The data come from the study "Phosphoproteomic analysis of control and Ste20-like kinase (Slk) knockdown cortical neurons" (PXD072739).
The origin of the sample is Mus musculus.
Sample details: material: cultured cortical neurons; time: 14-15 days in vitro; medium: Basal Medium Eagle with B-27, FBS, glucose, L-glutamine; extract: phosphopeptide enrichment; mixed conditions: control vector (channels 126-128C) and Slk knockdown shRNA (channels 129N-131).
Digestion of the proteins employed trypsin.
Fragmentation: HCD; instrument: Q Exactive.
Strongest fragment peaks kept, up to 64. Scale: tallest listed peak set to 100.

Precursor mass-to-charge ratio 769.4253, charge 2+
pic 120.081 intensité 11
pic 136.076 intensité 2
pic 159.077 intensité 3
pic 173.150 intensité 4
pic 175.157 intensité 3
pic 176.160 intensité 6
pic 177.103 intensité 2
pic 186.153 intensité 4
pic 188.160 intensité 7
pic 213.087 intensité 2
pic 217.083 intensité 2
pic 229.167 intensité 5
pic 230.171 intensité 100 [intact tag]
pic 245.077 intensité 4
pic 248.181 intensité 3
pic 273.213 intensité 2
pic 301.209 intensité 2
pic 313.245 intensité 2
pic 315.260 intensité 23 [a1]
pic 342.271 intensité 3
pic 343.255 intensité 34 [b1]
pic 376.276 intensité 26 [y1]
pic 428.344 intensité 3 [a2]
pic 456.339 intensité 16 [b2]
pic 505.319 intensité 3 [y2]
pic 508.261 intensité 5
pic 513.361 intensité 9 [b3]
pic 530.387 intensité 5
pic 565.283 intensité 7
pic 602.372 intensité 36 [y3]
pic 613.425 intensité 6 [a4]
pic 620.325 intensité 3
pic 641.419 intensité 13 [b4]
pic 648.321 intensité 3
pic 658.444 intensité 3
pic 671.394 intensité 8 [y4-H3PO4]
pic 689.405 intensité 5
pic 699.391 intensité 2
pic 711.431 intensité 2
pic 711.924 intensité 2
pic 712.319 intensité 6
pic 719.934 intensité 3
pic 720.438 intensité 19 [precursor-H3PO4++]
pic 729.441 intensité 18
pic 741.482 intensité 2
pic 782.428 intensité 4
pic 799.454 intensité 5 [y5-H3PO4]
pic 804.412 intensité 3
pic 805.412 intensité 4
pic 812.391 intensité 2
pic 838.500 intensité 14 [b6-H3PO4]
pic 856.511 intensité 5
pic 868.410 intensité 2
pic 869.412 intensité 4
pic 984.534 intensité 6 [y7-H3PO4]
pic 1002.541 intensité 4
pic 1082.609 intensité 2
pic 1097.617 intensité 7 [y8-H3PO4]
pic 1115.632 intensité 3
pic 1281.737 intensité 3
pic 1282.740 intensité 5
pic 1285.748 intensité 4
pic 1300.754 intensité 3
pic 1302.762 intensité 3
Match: (+229.16)-ILGQQS(+79.97)PEK(+229.16) - secure
Calculated mass: 1536.8319 Da
Mass error: +2.7 ppm
Share of listed intensity explained: 64%
Backbone bonds with an ion: 7 of 8
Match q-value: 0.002
Source protein: AT-rich interactive domain-containing protein 4A (Arid4a, F8VPQ2)
Location: 862-870
Organism: Mus musculus
Measured neutral mass: 1536.836 Da
Stretches of unproven order: Q5-S6